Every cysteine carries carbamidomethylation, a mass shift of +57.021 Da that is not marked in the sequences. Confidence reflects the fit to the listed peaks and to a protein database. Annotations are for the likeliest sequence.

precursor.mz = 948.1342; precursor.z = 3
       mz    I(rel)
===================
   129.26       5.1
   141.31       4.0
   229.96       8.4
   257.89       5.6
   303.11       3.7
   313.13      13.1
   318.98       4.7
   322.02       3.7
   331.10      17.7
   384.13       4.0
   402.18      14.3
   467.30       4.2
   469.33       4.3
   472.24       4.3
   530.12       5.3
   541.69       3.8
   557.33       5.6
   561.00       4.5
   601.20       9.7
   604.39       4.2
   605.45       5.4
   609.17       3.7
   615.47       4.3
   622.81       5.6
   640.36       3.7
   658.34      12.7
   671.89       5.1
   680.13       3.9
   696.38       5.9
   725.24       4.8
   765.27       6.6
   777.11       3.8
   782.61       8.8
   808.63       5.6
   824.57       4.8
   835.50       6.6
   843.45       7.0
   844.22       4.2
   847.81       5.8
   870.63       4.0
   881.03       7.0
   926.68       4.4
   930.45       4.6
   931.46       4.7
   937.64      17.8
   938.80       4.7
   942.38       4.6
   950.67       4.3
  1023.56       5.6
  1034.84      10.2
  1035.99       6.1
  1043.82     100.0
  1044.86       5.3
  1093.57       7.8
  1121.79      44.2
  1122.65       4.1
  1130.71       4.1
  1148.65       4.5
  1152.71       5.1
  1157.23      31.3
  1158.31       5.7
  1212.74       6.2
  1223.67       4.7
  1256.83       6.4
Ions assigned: 671.89 = y12++; 824.57 = y15++; 937.64 = y17++; 1043.82 = y19++; 1121.79 = y21++; 1157.23 = y22++; 1256.83 = y24++; 331.10 = b3+; 402.18 = b4+; 601.20 = b6+; 658.34 = b7+; 467.30 = y4-H2O+; 604.39 = y5-H2O+; 313.13 = b3-H2O+; 384.13 = b4-H2O+; 640.36 = b7-H2O+; 303.11 = a3+; 1034.84 = y19-H2O++ or y19-NH3++
Call: [+43.0058]-GTEAQAGVPDLLAPHSESTQSTHRPGR (confidence 40%)
Measured neutral mass: 2841.381 Da

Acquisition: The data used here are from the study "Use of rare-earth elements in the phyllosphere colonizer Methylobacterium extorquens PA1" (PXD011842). Sample species: Methylorubrum extorquens PA1. Sample conditions: strain: PA1; material: bacterial cells. The protease here was trypsin. MS/MS on Orbitrap Fusion, fragmentation by HCD. Expect fragment mass errors of up to 0.5 m/z.